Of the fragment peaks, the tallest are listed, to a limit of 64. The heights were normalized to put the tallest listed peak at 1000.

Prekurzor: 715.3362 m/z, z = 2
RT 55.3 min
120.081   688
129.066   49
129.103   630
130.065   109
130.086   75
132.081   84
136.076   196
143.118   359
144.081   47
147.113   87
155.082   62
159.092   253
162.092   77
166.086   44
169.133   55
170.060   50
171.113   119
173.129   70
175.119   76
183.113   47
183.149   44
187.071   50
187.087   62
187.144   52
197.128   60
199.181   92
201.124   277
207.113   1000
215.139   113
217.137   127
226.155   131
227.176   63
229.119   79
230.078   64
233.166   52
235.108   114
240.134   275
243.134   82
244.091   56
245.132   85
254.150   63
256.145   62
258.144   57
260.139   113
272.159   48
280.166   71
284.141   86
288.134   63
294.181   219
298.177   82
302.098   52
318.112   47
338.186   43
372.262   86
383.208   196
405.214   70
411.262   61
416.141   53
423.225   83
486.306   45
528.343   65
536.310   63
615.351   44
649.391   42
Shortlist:
  SFNDDAMLIEKF - good, 85%
PTMs: none; Backbone bonds with an ion: 6 of 11; Organism: Mus musculus
Matched peaks: {"166.09": "y(1)+", "294.18": "y(2)+", "423.23": "y(3)+", "536.31": "y(4)+", "649.39": "y(5)+", "235.11": "b(2)+", "405.21": "y(3)-H2O+", "207.11": "a(2)+", "302.10": "DDA internal", "318.11": "DAM internal", "416.14": "NDDA internal", "120.08": "immonium F"}

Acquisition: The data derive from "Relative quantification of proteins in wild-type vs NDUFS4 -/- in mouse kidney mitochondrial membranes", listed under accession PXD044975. Derived from Mus musculus. Experimental condition: material: kidney mitochondrial membranes; genotype: Ndufs4 knockout (-/-); health: Leigh syndrome model; time: age 4-5 weeks. The digesting enzyme was trypsin. The spectra come from Q Exactive HF, and fragmentation was by HCD.